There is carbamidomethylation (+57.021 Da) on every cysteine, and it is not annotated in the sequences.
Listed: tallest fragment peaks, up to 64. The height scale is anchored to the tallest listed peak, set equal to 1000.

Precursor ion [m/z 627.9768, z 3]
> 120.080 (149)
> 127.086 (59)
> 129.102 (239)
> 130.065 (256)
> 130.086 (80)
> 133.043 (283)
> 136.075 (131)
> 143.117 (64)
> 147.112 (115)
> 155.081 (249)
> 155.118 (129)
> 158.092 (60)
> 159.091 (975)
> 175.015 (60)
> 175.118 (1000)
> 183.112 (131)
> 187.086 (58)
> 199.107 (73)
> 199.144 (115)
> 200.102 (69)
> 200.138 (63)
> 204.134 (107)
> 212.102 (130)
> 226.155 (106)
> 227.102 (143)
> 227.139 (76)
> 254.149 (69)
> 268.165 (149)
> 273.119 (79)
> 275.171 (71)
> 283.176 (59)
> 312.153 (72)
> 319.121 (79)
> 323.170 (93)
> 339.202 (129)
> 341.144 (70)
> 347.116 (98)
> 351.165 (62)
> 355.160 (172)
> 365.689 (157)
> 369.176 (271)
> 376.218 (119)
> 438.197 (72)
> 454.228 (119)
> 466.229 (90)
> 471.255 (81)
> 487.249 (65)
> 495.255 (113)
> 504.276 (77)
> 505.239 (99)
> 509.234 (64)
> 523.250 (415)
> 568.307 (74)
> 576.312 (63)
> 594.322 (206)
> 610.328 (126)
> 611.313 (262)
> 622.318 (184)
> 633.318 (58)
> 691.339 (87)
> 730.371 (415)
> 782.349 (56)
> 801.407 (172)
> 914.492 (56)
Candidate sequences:
1) (+26.02)-VGEGPGVCWLAPEQTAGK 0.90
Mods: an acetaldehyde adduct on the N-terminus
Monoisotopic mass: 1880.9091 Da
Explained intensity: 62%
Bond coverage: 16 of 17
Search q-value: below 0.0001
Source protein: Aminopeptidase B (RNPEP, Q9H4A4)
Location: 144-161
Taxon: Homo sapiens
Measured neutral mass: 1880.909 Da
Fragment matches: 127.09 [internal-GP-CO] | 129.10 [y1-H2O] | 130.09 [y1-NH3] | 133.04 [immonium C(cam)] | 147.11 [y1] | 155.08 [internal-GP] | 155.12 [a2] | 159.09 [immonium W] | 183.11 [b2] | 199.11 [internal-PE-CO] | 204.13 [y2] | 212.10 [internal-GPG] | 227.10 [internal-PE] | 254.15 [internal-PGV] | 275.17 [y3] | 312.15 [b3] | 319.12 [internal-CW-CO] | 341.14 [internal-GEGP] | 347.12 [internal-CW] | 351.17 [b4-H2O] | 355.16 [internal-PEQ] | 365.69 [y7(2+)] | 369.18 [b4] | 376.22 [y4] | 466.23 [b5] | 487.25 [y5-NH3] | 495.26 [a6] | 504.28 [y5] | 505.24 [b6-H2O] | 523.25 [b6] | 594.32 [a7] | 622.32 [b7] | 633.32 [y6] | 730.37 [y7] | 782.35 [b8] | 801.41 [y8] | 914.49 [y9]

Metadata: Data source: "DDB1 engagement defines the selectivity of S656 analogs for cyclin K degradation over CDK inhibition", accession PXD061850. Species: Homo sapiens. Experimental condition: strain: OCI-AML5; material: cells. The protease here was trypsin. Instrument = Q Exactive HF; fragmentation = HCD.